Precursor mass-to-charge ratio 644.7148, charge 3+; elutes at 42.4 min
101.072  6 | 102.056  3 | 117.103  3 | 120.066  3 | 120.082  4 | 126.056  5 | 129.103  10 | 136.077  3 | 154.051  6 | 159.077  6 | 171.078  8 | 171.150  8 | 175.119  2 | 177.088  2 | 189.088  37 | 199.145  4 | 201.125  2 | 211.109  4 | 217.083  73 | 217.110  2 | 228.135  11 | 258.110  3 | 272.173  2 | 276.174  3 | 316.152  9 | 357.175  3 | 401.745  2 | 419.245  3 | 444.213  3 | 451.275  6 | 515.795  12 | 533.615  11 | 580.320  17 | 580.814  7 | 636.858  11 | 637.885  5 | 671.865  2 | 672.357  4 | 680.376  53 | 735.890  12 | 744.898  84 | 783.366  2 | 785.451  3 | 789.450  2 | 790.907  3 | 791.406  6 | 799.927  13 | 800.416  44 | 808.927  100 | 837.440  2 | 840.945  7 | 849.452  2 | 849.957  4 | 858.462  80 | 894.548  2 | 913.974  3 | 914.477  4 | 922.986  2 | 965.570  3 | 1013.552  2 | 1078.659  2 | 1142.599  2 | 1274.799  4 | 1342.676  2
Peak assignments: imm(E) (102.06), y1-H2O (129.10), a2 (171.15), b2 (199.15), y12 2+ (637.89), y15 2+ (789.45), y8 (894.55), y9 (965.57), y10 (1078.66), y12 (1274.80)
Candidate: VVGVESSPVLAVLVEHGLK, 0.90
PTMs: none
Elemental formula: C88H150N22O26
Calculated mass: 1931.1092 Da
Share of listed intensity explained: 6%
Bond coverage: 6 of 18
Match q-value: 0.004
Source protein: Putative SAM-dependent methyltransferase (SAMN02745219_00447, A0A1M6BN23)

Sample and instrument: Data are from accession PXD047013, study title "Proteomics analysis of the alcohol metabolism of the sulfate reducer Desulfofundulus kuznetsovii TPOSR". Sample origin: Desulfofundulus sp. TPOSR. The sample: strain: TPOSR (DSM 110707); genome: GCF_011393055.1; material: cells; treatment: lactate (20 mM) as electron donor; time: mid-exponential phase. For digestion, trypsin was used. Instrument used: Orbitrap Exploris 480. Fragmentation used: HCD.